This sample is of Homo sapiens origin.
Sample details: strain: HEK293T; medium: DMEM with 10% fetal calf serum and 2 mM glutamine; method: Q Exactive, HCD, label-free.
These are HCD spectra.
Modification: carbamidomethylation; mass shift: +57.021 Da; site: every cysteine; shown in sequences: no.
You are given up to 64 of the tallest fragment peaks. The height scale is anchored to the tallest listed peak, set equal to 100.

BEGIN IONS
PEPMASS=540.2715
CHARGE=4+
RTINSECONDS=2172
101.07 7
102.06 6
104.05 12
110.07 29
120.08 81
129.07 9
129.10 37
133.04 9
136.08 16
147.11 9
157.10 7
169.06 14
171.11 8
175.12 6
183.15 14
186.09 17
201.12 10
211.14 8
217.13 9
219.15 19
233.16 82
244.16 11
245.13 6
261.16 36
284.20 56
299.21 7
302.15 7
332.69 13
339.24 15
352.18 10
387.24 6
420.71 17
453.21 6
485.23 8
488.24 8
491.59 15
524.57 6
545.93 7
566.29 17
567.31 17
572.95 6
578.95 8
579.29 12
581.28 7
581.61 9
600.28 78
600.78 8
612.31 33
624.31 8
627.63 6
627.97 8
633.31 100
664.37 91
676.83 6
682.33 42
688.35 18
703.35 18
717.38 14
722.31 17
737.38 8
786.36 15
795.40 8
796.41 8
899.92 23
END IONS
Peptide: LFVGGIKEDTEEHHLRDY 50% or IFVGGIKEDTEEHHLRDY 50%
Leucine and isoleucine cannot be told apart here.
Observed mass: 2157.057 Da
Ion assignments for the leading candidate:
633.31 → y16 3+
233.16 → a2
120.08 → imm(F)
682.33 → y17 3+
129.10 → internal-VG-CO
261.16 → b2
110.07 → imm(H)
899.92 → y15 2+
703.35 → y5
566.29 → y4
722.31 → y11 2+
420.71 → y6 2+
136.08 → imm(Y)
786.36 → y12 2+
352.18 → y5 2+
581.61 → y14 3+ isotope
171.11 → internal-GI
485.23 → y7 2+
299.21 → internal-GIK
581.28 → y14 3+
157.10 → internal-VG
524.57 → y12 3+
102.06 → imm(E)
453.21 → y3